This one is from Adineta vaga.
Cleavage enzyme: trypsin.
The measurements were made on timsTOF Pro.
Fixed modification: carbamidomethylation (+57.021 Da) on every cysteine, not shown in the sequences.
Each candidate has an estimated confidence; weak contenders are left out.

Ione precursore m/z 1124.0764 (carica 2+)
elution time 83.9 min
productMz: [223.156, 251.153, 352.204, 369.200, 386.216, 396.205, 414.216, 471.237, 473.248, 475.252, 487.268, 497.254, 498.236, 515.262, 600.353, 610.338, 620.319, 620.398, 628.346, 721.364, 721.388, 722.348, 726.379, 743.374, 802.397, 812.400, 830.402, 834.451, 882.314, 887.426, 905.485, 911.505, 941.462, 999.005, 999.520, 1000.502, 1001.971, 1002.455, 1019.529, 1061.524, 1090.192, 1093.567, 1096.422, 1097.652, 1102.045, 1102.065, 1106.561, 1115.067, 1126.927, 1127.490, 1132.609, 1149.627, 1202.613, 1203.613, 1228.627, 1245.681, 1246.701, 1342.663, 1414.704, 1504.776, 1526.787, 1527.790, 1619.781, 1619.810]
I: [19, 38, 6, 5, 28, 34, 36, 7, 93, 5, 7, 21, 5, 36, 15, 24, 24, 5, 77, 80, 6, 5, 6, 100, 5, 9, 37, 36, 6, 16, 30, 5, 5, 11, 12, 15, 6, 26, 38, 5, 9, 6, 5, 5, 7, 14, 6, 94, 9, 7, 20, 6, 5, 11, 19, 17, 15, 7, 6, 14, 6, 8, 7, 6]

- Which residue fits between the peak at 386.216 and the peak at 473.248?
  gap=87.032; residue=serine (S); residue mass=87.032

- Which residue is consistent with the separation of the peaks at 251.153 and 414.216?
  The match is tyrosine (Y): gap 163.063, residue mass 163.063.

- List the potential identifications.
  HLYTLDSGDIINALTFSPNR, 0.99

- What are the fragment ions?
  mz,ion
386.216,y3
473.248,y4
620.319,y5
721.364,y6
834.451,y7
905.485,y8
1019.529,y9
1132.609,y10
1504.776,y14
1619.810,y15
999.005,y18^2
251.153,b2
414.216,b3
515.262,b4
628.346,b5
743.374,b6
830.402,b7
887.426,b8
1002.455,b9
1228.627,b11
1342.663,b12
1526.787,b14
396.205,b3-18
497.254,b4-18
610.338,b5-18
812.400,b7-18
223.156,a2
487.268,a4
600.353,a5
1115.067,precursor-18^2
1527.790,b14+i

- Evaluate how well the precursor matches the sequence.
  Theory gives m/z 1124.0738; the error is then +2.3 ppm.